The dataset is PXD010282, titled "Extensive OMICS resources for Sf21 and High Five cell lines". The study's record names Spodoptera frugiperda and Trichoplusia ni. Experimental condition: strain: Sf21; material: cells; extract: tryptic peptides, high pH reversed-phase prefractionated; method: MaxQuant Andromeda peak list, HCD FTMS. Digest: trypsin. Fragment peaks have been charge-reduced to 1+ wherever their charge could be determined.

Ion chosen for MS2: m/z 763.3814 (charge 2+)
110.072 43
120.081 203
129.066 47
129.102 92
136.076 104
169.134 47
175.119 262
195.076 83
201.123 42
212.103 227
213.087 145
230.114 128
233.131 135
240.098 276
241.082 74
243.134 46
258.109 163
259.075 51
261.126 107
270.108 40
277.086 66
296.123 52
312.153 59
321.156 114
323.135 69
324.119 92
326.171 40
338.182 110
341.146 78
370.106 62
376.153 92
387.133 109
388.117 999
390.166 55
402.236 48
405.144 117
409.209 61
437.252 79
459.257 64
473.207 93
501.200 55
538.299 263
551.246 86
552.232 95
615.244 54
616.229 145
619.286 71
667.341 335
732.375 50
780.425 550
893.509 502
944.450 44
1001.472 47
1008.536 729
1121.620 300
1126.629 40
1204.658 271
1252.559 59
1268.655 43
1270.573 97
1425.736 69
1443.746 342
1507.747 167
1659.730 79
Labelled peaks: immonium Y = 136.076 | y1 = 175.119 | internal TV = 201.123 | a2 = 230.114 | internal M(+15.99)I-CO = 233.131 | b2-H2O = 240.098 | b2-NH3 = 241.082 | internal IE = 243.134 | b2 = 258.109 | internal EM(+15.99)-H2O = 259.075 | internal M(+15.99)I = 261.126 | internal EM(+15.99) = 277.086 | y2-NH3 = 321.156 | y2 = 338.182 | b3-CH4SO = 341.146 | internal M(+15.99)ID = 376.153 | b3-H2O = 387.133 | b3-NH3 = 388.117 | internal EM(+15.99)I = 390.166 | b3 = 405.144 | y3 = 437.252 | b4-NH3 = 501.200 | y4 = 538.299 | b5-H2O = 615.244 | b5-NH3 = 616.229 | y5 = 667.341 | y6 = 780.425 | y7 = 893.509 | y8 = 1008.536 | y9 = 1121.620 | y10-CH4SO = 1204.658 | y10 = 1268.655
Best candidate: QEM(+15.99)IDIIETVYR
Match confidence: high, 99%
Formula: C66H108N16O23S | Cleavages seen: 10 of 11 | Order not shown by the fragments: Q1-E2